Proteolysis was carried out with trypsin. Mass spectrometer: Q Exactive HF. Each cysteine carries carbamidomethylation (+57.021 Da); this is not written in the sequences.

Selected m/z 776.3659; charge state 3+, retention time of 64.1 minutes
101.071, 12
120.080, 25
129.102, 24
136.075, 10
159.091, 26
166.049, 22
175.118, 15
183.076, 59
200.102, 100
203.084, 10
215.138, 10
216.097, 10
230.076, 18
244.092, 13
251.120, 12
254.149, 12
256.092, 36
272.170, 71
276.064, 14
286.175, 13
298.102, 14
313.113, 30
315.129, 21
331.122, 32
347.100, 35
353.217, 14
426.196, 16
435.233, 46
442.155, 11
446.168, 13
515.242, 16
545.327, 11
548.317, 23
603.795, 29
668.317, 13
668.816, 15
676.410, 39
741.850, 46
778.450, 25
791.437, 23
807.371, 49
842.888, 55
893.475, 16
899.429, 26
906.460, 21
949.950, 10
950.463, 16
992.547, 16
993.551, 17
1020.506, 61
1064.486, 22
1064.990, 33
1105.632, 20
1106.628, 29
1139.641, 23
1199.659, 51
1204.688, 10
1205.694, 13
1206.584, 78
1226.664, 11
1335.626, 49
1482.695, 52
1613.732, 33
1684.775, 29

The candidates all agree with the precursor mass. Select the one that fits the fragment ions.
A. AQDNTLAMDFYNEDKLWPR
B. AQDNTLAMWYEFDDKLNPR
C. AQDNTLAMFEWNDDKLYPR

C, that is, AQDNTLAMFEWNDDKLYPR. Per candidate, the matched b and y ions number 14 for A, 13 for B and 23 for C.

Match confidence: confident
Peak labels: imm. Q (101.071), imm. F (120.080), imm. Y (136.075), imm. W (159.091), y(1)+ (175.118), b(2)-NH3+ (183.076), b(2)+ (200.102), AM internal (203.084), TL internal (215.138), NT internal (216.097), DN internal (230.076), QD internal (244.092), y(2)+ (272.170), TLA internal (286.175), b(3)-NH3+ (298.102), DNT-H2O internal (313.113), b(3)+ (315.129), DNT internal (331.122), y(3)+ (435.233), y(4)+ (548.317), y(9)++ (603.795), y(10)++ (668.317), y(10)++ iso1 (668.816), y(5)+ (676.410), y(11)++ (741.850), y(6)+ (791.437), y(12)++ (807.371), y(13)++ (842.888), y(14)++ (899.429), y(7)+ (906.460), y(15)++ (949.950), y(8)+ (1020.506), y(17)++ (1064.486), y(17)++ iso1 (1064.990), y(9)+ (1206.584), y(10)+ (1335.626), y(11)+ (1482.695), y(12)+ (1613.732), y(13)+ (1684.775)